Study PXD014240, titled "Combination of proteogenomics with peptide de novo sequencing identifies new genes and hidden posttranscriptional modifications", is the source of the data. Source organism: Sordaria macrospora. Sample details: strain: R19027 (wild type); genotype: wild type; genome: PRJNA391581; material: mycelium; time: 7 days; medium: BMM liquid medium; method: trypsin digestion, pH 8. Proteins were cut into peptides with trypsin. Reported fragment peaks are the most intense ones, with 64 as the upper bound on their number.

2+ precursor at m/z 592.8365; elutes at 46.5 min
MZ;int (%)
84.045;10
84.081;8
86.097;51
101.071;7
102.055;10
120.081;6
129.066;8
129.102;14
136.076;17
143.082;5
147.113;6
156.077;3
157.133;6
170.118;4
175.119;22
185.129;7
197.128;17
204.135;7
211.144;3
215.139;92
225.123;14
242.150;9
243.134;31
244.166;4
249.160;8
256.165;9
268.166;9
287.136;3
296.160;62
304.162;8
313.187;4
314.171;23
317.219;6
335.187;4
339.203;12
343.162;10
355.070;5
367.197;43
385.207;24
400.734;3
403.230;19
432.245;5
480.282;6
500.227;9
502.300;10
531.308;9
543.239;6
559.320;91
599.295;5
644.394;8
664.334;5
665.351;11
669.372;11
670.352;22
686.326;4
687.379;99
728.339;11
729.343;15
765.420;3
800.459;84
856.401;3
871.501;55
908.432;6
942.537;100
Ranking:
1. EIAALQGVVER (high)
Mods: none; Formula: C51H89N15O17; Calculated mass: 1183.6561 Da; Precursor error: +2.0 ppm; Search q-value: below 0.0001; Protein: Uncharacterized protein (SMACR_06974, A0A8S8ZHZ6); Protein positions: 53-63; Organism: Sordaria macrospora; Order not shown by the fragments: E1-I2
Marked peaks: y1+ (175.119); y2+ (304.162); y3+ (403.230); y4+ (502.300); y5+ (559.320); y6+ (687.379); y7+ (800.459); y7++ (400.734); y8+ (871.501); y9+ (942.537); b2+ (243.134); b3+ (314.171); b4+ (385.207); y2-NH3+ (287.136); y6-H2O+ (669.372); y6-NH3+ (670.352); y6-H2O++ (335.187); b2-H2O+ (225.123); b3-H2O+ (296.160); b4-H2O+ (367.197); b5-H2O+ (480.282); b8-NH3+ (765.420); a1+ (102.055); a2+ (215.139); int. AA (143.082); int. IA-CO (157.133); int. IA (185.129); int. LQ (242.150); int. IAA (256.165); int. ALQ (313.187); imm. E-H2O (84.045); imm. L/I (86.097); imm. Q (101.071)
Further peaks fit a co-eluting peptide: MRPDVSSTEQLVDIGK [z=3] - y1+ (147.113); y2+ (204.135); y3+ (317.219); y4+ (432.245); b4+ (500.227); b5+ (599.295); y6+ (644.394); b6+ (686.326)